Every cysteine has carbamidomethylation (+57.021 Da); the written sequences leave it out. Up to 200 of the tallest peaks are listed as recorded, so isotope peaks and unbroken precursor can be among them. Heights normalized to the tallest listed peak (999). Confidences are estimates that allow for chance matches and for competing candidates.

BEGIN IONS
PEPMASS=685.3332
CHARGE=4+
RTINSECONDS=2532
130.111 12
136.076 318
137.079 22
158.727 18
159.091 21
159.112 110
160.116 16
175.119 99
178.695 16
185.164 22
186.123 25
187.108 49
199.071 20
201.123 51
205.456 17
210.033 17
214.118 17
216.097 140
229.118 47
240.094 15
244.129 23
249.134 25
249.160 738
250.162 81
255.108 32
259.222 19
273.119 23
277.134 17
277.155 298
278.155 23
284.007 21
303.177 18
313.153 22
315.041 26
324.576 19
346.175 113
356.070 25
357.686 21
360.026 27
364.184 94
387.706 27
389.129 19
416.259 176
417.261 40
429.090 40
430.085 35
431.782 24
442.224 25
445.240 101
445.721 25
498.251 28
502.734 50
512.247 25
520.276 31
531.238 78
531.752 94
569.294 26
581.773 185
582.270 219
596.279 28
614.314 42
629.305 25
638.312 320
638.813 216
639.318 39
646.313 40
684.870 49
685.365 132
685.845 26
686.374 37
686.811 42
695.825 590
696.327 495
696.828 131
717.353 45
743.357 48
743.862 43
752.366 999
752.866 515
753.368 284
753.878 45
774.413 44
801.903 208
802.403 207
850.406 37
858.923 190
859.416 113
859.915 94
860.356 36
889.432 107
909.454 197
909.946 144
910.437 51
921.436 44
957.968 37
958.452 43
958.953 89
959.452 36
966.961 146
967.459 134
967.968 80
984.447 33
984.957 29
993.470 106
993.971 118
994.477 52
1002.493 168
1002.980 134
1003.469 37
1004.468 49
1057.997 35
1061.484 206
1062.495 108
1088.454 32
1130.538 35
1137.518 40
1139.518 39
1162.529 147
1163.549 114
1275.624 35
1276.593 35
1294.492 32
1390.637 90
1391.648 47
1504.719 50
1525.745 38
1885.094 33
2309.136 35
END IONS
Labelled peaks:
imm(Y): 136.08
imm(Y) iso1: 137.08
internal-SV-CO: 159.11
internal-SV-CO iso1: 160.12
y1: 175.12
internal-NV-CO: 186.12
internal-SV: 187.11
internal-IS: 201.12
internal-NV: 214.12
internal-SQ: 216.10
internal-ID: 229.12
internal-DK: 244.13
a2: 249.16
a2 iso1: 250.16
internal-GSQ-H2O: 255.11
internal-GSQ: 273.12
b2: 277.16
b2 iso1: 278.16
y2: 303.18
b3-H2O: 346.18
b3: 364.18
y6++: 387.71
internal-TGDD: 389.13
y3: 416.26
y3 iso1: 417.26
b4-H2O: 445.24
y8++: 502.73
b5: 520.28
y9++: 531.24
y10++: 581.77
y10++ iso1: 582.27
y11-H2O++: 629.31
y11++: 638.31
y11++ iso1: 638.81
y11++ iso2: 639.32
y5: 646.31
y12++: 695.83
y12++ iso1: 696.33
y12++ iso2: 696.83
b7-H2O: 717.35
y13-H2O++: 743.36
y13-H2O++ iso1: 743.86
y13++: 752.37
y13++ iso1: 752.87
y13++ iso2: 753.37
y6: 774.41
y14++: 801.90
y14++ iso1: 802.40
y15-NH3++: 850.41
y15++: 858.92
y7: 889.43
y16++: 909.45
b9: 921.44
y17-H2O++: 957.97
y17-NH3++: 958.45
y17-NH3++ iso1: 958.95
y17-NH3++ iso2: 959.45
y17++: 966.96
y17++ iso1: 967.46
y17++ iso2: 967.97
y18-H2O++: 993.47
y18-H2O++ iso1: 993.97
y18-H2O++ iso2: 994.48
y18++: 1002.49
y8: 1004.47
y19-NH3++: 1058.00
y9: 1061.48
y9 iso1: 1062.50
y10: 1162.53
y11: 1275.62
y12: 1390.64
y12 iso1: 1391.65
Candidate: YISVGSQADTNVIDLTGDDKDDLQR (99%)
Modifications: none | Molecular formula: C114H184N32O46 | Calculated monoisotopic mass: 2737.3042 Da | Intensity explained: 81% | Bonds covered: 20 of 24 | Species: Homo sapiens | Residues the ladder does not order: Y1-I2, V4-G5, S6-Q7

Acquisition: organism=Homo sapiens. Enzymatic digestion was performed using trypsin. Ions fragmented via HCD.